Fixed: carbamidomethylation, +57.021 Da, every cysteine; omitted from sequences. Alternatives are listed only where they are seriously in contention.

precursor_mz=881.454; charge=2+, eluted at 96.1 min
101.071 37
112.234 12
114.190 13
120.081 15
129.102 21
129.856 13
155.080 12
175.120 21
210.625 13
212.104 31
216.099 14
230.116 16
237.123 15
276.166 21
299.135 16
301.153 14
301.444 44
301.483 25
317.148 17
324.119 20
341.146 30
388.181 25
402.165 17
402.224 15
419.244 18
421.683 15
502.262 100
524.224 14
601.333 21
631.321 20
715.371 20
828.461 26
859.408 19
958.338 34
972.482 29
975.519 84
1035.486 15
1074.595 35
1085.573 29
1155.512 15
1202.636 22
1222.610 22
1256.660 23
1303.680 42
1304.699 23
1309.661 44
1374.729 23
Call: STQAATQVFLNVPETR - 90%
Theoretical neutral mass: 1760.9057 Da
Explained intensity: 45%
Cleavages seen: 12 of 15
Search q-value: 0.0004
Precursor neutral mass: 1760.893 Da
Peak identities:
101.071 37 Imm-Q
112.234 12 unassigned
114.190 13 unassigned
120.081 15 Imm-F
129.102 21 unassigned
129.856 13 unassigned
155.080 12 unassigned
175.120 21 y1
210.625 13 unassigned
212.104 31 unassigned
216.099 14 unassigned
230.116 16 unassigned
237.123 15 unassigned
276.166 21 y2
299.135 16 b3-H2O
301.153 14 unassigned
301.444 44 unassigned
301.483 25 unassigned
317.148 17 b3
324.119 20 unassigned
341.146 30 unassigned
388.181 25 b4
402.165 17 unassigned
402.224 15 unassigned
419.244 18 unassigned
421.683 15 unassigned
502.262 100 y4
524.224 14 unassigned
601.333 21 y5
631.321 20 unassigned
715.371 20 y6
828.461 26 y7
859.408 19 unassigned
958.338 34 unassigned
972.482 29 unassigned
975.519 84 y8
1035.486 15 unassigned
1074.595 35 y9
1085.573 29 unassigned
1155.512 15 unassigned
1202.636 22 y10
1222.610 22 unassigned
1256.660 23 unassigned
1303.680 42 y11
1304.699 23 unassigned
1309.661 44 unassigned
1374.729 23 y12

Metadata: Sample organism: Sus scrofa domesticus. The protein sample was treated with trypsin for digestion. Peptides were fragmented with HCD and the spectra were recorded on Q Exactive HF.